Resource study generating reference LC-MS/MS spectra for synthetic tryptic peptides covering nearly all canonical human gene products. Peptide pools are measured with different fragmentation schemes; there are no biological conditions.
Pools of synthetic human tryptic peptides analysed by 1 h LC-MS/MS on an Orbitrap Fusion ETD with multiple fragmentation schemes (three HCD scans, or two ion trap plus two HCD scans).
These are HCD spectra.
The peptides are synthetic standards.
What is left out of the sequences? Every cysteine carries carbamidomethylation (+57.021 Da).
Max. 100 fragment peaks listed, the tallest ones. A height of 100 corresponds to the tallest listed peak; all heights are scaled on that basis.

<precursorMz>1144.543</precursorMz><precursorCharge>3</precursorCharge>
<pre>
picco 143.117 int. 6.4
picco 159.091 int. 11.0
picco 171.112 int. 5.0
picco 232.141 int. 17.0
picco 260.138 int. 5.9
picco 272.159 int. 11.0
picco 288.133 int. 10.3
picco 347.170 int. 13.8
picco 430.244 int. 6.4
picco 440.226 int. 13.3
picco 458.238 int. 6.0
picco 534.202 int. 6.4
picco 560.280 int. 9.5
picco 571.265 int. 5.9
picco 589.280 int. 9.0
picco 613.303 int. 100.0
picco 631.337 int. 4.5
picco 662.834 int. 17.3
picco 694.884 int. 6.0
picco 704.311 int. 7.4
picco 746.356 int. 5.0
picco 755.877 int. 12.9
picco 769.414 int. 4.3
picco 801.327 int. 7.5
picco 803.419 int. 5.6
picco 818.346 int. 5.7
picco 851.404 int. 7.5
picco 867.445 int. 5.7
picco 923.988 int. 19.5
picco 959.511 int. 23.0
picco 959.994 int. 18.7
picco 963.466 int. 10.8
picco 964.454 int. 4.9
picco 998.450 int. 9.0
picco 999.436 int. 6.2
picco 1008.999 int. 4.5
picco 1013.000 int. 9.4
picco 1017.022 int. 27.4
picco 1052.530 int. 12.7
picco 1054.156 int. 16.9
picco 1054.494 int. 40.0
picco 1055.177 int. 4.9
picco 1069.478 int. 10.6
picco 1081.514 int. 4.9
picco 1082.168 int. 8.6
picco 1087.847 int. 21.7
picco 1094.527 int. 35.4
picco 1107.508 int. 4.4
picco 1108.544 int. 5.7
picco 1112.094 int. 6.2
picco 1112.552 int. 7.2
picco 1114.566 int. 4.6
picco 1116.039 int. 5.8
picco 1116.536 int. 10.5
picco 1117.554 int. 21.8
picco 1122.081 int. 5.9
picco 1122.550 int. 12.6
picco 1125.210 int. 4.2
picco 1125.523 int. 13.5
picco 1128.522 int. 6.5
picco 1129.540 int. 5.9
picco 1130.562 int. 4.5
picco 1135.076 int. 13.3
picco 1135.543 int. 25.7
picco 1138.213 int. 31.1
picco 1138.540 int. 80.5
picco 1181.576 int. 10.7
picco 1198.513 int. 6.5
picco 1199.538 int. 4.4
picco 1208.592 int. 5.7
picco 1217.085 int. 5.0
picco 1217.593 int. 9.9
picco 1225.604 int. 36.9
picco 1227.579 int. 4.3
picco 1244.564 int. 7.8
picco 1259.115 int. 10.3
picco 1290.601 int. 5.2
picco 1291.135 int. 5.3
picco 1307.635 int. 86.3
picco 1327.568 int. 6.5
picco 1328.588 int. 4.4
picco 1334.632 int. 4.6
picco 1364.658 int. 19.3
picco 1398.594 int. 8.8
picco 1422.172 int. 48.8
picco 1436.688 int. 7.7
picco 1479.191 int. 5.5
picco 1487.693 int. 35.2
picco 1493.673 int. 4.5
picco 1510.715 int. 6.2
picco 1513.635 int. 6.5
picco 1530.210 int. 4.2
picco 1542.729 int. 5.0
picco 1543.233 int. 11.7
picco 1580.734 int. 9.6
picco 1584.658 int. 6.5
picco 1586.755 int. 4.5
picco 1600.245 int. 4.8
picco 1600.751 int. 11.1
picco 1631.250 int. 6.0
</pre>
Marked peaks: y5+ (631.337), y6+ (746.356), y11+ (1225.604), y11++ (613.303), y12++ (662.834), y13++ (755.877), y17++ (963.466), y18++ (1013.000), y19++ (1094.527), y21++ (1208.592), y22++ (1259.115), y23++ (1307.635), y24++ (1364.658), y25++ (1422.172), y26++ (1487.693), y27++ (1580.734), y27+++ (1054.156), y28++ (1631.250), b2+ (171.112), b3+ (272.159), b4+ (458.238), b5+ (589.280), b6+ (704.311), b7+ (818.346), b11+ (1244.564), b26++ (1479.191), y9-NH3+ (1054.494), y20-H2O++ (1135.076), y20-NH3++ (1135.543), b4-H2O+ (440.226), b5-H2O+ (571.265), b7-NH3+ (801.327), b9-H2O+ (998.450), b9-NH3+ (999.436), a2+ (143.117), a4+ (430.244), precursor-H2O+++ (1138.540), int(TW-CO) (260.138), int(TW) (288.133), int(TWMD) (534.202), imm(W) (159.091)
Proposed sequence: AVTWMDNPTEVYVNDSVWVPGPIDDRCPAK, probability 99%
Monoisotopic mass: 3430.5962 Da
Intensity explained: 59%
Bond coverage: 17 of 29
Neutral mass: 3430.607 Da
Order not shown by the fragments: A1-V2, E10-V11, N14-V17, P20-D24, C27-K30